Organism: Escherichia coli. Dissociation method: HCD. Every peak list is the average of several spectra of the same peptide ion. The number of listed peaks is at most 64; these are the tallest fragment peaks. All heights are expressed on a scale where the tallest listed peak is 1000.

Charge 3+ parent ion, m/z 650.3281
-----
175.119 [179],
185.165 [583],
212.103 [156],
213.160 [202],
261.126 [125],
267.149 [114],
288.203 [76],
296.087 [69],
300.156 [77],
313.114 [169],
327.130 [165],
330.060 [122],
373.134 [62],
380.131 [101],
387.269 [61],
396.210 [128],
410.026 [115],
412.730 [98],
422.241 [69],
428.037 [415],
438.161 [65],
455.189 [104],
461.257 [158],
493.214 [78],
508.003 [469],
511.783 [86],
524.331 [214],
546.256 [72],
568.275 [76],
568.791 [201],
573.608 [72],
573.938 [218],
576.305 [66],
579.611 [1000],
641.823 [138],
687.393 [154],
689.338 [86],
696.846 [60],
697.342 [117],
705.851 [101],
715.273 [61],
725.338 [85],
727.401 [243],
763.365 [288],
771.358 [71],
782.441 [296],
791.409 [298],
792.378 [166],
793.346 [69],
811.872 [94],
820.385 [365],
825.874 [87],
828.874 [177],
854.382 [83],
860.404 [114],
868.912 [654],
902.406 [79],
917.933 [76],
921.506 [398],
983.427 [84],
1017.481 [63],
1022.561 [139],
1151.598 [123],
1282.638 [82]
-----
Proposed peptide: IVPNDQMETPHYHVLR
P(correct): 99%
Mods: none; Elemental formula: C86H133N25O25S; Monoisotopic mass: 1947.9625 Da; Intensity explained: 56%; Protein: Ribonuclease E (rne, P21513); Position in protein: 473-488; Stretches of unproven order: I1-V2
Ion assignments: 175.119 y1+, 288.203 y2+, 387.269 y3+, 524.331 y4+, 687.393 y5+, 412.730 y6++, 921.506 y7+, 461.257 y7++, 1022.561 y8+, 511.783 y8++, 1151.598 y9+, 576.305 y9++, 1282.638 y10+, 641.823 y10++, 705.851 y11++, 763.365 y12++, 820.385 y13++, 868.912 y14++, 579.611 y14+++, 213.160 b2+, 696.846 y11-H2O++, 697.342 y11-NH3++, 811.872 y13-NH3++, 860.404 y14-NH3++, 185.165 a2+, 212.103 internal PN, 327.130 internal PND, 455.189 internal PNDQ, 715.273 internal PNDQME